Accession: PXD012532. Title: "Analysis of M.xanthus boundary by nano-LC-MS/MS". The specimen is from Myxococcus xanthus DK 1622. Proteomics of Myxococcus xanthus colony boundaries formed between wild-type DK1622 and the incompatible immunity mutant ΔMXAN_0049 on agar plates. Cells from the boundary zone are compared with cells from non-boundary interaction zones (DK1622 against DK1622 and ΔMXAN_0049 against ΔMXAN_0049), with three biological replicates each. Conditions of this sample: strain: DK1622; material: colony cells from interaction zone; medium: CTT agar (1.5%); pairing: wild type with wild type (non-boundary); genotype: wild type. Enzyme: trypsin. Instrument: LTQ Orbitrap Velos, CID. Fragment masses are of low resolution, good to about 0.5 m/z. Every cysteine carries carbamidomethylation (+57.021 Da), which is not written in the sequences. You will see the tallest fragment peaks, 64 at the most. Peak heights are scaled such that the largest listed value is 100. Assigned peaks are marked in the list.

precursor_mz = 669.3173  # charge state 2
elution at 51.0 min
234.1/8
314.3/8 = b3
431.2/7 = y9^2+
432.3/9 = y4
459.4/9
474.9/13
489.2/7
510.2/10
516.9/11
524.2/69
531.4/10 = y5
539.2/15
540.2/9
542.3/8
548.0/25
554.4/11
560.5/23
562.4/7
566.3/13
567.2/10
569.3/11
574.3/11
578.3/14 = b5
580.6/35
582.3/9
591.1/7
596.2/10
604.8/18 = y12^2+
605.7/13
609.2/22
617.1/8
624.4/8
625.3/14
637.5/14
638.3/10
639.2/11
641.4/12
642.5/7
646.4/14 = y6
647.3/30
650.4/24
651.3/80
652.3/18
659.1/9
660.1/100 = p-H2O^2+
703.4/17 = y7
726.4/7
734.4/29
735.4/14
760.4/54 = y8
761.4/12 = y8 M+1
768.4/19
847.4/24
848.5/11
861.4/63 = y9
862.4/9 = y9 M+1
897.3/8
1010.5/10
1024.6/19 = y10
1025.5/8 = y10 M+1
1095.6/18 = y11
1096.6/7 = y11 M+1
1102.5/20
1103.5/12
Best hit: ELAYTGGDVDAAR [0.99]
Modifications: none; Chemical formula: C56H88N16O22; Error: -4.4 ppm; Share of listed intensity explained: 34%; Bonds covered: 9 of 12; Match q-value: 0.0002; Observed mass: 1336.620 Da